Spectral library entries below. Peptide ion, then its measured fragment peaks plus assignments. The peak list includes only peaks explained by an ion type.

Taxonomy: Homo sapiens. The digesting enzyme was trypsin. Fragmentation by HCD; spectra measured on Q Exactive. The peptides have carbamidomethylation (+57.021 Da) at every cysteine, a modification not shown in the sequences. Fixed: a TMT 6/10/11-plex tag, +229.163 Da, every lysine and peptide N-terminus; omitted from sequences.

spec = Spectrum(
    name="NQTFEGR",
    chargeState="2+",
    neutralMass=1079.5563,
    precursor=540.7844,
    mz=[120.081, 158.092, 175.119, 215.114, 230.170, 232.140, 316.218, 344.213, 444.276, 472.270, 508.250, 532.274, 545.326, 555.310, 573.320, 609.298, 692.391, 702.379, 720.391, 737.360, 821.437, 849.430],
    height=[26, 41, 54, 16, 100, 93, 14, 37, 7, 35, 11, 12, 12, 14, 57, 12, 14, 11, 23, 12, 15, 28],
    assignment=["immonium F", "y1-NH3", "y1", "y2-NH3", "tag ion", "y2", "a1", "b1", "a2", "b2", "y4", "prec-NH3 2+", "a3", "b3-H2O", "b3", "y5", "a4", "b4-H2O", "b4", "y6", "a5", "b5"]
)
Confidence: very strong, 99%

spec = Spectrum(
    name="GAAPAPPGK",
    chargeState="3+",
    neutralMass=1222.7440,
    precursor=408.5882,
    mz=[230.170, 265.678, 287.192, 314.205, 330.234, 358.229, 376.276, 401.271, 429.266, 433.297, 513.322, 526.319, 530.350, 569.361, 597.356, 627.404],
    height=[40, 42, 9, 20, 16, 37, 44, 14, 100, 47, 6, 22, 96, 38, 46, 8],
    assignment=["tag ion", "y3 2+", "b1", "y4 2+", "a2", "b2", "y1", "a3", "b3", "y2", "y3-NH3", "b4", "y3", "a5", "b5", "y4"]
)
Confidence: very strong, 99%

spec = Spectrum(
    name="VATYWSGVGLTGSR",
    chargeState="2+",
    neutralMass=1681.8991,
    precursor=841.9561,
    mz=[136.076, 158.092, 159.092, 175.119, 230.170, 301.244, 329.238, 400.276, 403.193, 473.327, 501.323, 590.325, 664.387, 832.949, 833.446, 850.465, 994.520, 1019.524, 1150.609, 1182.587, 1283.638, 1354.671],
    height=[9, 6, 9, 15, 100, 28, 31, 19, 5, 6, 20, 5, 13, 5, 11, 7, 10, 10, 5, 8, 15, 25],
    assignment=["immonium Y", "y1-NH3", "immonium W", "y1", "tag ion", "a1", "b1", "b2", "y4-NH3", "a3", "b3", "y6", "b4", "prec-H2O 2+", "y9", "b5", "b7", "y10", "b9", "y11", "y12", "y13"]
)
Confidence: very strong, 99%